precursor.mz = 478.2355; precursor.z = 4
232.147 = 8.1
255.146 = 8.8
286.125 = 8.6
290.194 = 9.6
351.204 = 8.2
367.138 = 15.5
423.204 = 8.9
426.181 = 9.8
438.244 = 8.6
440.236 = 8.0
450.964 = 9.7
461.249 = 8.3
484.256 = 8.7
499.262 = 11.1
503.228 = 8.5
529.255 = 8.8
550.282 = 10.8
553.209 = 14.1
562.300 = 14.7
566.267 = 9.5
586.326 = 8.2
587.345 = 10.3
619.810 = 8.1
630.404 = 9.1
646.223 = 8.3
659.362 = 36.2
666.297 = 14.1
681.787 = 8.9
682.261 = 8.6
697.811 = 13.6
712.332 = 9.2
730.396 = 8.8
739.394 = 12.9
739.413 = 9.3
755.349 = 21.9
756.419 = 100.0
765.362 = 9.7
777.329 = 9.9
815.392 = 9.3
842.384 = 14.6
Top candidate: GEDNHWIC(+71.04)KPWNLAR
ID confidence: favoured
Close rivals: -
Fragment annotation: internal-DNH = 367.14; b5 = 553.21; y9^2+ = 586.33; y5 = 659.36; y6-NH3 = 739.39; y6 = 756.42

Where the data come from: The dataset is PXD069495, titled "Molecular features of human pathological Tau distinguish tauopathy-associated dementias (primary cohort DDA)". Source species: Homo sapiens. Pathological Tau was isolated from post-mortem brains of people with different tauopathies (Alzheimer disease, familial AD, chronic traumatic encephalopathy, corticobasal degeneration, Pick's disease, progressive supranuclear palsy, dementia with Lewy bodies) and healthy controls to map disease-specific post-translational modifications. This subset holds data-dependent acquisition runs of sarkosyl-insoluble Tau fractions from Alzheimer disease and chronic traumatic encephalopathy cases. Sample conditions: material: cerebral cortex; clinical group: chronic traumatic encephalopathy; extract: sarkosyl-insoluble fraction. The protein sample was treated with trypsin for digestion. The instrument was timsTOF Pro.